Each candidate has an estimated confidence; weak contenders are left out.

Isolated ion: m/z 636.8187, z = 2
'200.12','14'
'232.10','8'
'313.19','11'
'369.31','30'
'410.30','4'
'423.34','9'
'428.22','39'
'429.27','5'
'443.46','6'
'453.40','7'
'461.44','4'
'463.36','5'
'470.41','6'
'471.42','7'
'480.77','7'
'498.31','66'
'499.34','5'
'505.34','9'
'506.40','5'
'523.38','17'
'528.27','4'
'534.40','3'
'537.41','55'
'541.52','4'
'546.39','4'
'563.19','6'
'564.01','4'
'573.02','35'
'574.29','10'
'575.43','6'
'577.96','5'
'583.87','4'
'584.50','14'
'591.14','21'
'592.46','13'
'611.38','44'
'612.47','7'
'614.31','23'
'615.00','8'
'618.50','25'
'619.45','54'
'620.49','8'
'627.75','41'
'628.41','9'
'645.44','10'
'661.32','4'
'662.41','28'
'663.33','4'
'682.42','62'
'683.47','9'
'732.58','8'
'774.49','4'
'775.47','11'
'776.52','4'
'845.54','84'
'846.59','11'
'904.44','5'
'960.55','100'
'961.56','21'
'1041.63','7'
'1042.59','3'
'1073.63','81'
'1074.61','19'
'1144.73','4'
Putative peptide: (+57.02)-AAIDYAIEHGR, probability 80%
Fragment ions: 232.10 [y2] | 369.31 [y3] | 498.31 [y4] | 611.38 [y5] | 682.42 [y6] | 845.54 [y7] | 423.34 [y7^2] | 960.55 [y8] | 480.77 [y8^2] | 1073.63 [y9] | 537.41 [y9^2] | 1144.73 [y10] | 573.02 [y10^2] | 200.12 [b2] | 313.19 [b3] | 428.22 [b4] | 662.41 [b6] | 775.47 [b7] | 904.44 [b8] | 1041.63 [b9] | 410.30 [b4-H2O] | 627.75 [precursor-H2O^2] | 429.27 [b4 13C] | 499.34 [y4 13C] | 612.47 [y5 13C] | 663.33 [b6 13C] | 683.47 [y6 13C] | 776.52 [b7 13C] | 846.59 [y7 13C] | 961.56 [y8 13C] | 1042.59 [b9 13C] | 1074.61 [y9 13C]

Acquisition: The sample was prepared from Bacillus subtilis subsp. subtilis str. 168. Sample conditions: strain: 168 trp+; material: cells; extract: trypsin digest; method: LTQ Orbitrap Elite, CID. Protease: trypsin. Precursors were fragmented using CID. The fragment scans are low resolution (about ±0.5 m/z).